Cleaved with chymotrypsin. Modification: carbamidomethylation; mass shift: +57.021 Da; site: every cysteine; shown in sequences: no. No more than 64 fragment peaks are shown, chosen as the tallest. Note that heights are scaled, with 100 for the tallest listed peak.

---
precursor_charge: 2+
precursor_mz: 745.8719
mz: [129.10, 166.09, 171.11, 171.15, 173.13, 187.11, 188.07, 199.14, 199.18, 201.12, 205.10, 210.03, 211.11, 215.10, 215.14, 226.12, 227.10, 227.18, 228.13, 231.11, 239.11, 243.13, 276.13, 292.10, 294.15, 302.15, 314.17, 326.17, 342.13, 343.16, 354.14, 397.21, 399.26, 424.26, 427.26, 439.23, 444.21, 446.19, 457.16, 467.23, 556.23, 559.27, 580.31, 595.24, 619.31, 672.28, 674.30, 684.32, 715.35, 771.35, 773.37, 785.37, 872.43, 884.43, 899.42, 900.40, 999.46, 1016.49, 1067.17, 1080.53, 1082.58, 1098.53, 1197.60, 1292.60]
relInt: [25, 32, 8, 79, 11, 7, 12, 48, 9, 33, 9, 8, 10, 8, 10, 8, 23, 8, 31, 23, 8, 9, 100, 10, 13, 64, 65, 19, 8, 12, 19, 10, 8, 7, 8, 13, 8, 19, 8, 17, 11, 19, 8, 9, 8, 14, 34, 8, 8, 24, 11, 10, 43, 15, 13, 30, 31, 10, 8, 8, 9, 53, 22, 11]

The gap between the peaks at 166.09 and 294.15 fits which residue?
The gap comes to 128.06. The residue that fits is glutamine (Q), residue mass 128.06.

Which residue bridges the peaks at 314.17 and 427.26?
The interval measures 113.09 and matches leucine or isoleucine (L/I), residue mass 113.08.

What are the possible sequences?
VVDISKDDPEVQF 99%

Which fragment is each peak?
166.09 (y1+), 294.15 (y2+), 619.31 (y5+), 1292.60 (y11+), 199.14 (b2+), 314.17 (b3+), 427.26 (b4+), 872.43 (b8+), 1098.53 (b10+), 1197.60 (b11+), 276.13 (y2-H2O+), 171.15 (a2+), 399.26 (a4+), 326.17 (internal PEV), 342.13 (internal DPE), 446.19 (internal SKDD), 457.16 (internal DDPE)

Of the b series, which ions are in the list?
b2, b3, b4, b8, b10 and b11.

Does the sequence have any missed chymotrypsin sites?
No missed cleavages.

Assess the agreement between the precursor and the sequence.
Error -0.5 ppm vs. calculated m/z 745.8723.